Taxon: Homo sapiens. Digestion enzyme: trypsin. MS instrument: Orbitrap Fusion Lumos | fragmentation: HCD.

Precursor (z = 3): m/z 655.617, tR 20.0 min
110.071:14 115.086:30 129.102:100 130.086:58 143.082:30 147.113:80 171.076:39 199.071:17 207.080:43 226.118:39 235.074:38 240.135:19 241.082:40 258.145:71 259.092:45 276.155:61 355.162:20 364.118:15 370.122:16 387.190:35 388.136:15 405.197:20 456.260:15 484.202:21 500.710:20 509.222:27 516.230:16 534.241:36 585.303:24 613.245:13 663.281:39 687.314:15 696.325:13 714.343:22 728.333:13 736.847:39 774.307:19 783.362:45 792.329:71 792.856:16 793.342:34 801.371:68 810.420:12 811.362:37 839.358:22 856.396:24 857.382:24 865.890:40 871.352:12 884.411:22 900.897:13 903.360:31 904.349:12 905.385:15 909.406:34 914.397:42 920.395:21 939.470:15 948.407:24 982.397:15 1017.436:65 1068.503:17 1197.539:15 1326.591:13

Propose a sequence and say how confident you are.
M(+15.99)SEEVRAEPQEEEEEK (confidence 0.99)

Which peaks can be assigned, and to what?
ion	m/z
y(1)-H2O	129.102
y(1)-NH3	130.086
y(1)	147.113
b(2)-CH4SO	171.076
a(2)	207.080
internal PQ	226.118
b(2)	235.074
internal EE-H2O	241.082
y(2)-H2O	258.145
internal EE	259.092
y(2)	276.155
internal EPQ	355.162
b(3)	364.118
internal EEE-H2O	370.122
y(3)-H2O	387.190
internal EEE	388.136
y(3)	405.197
internal EVRA	456.260
internal EPQE	484.202
y(8)-NH3^2	500.710
y(8)^2	509.222
y(4)-H2O	516.230
y(4)	534.241
internal PQEEE	613.245
y(5)	663.281
y(11)^2	687.314
y(12)-NH3^2	728.333
y(12)^2	736.847
y(6)	792.329
y(13)-NH3^2	792.856
y(13)^2	801.371
y(14)-NH3^2	857.382
y(14)^2	865.890
b(8)-CH4SO	884.411
y(15)-NH3^2	900.897
y(7)-NH3	903.360
y(15)^2	909.406
b(8)	948.407
y(8)	1017.436

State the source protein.
Serine/threonine-protein kinase 11-interacting protein (STK11IP, Q8N1F8), residues 486 to 501.

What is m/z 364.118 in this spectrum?
The peak at m/z 364.118 is b(3): the first 3 residues (MSE), charge 1+.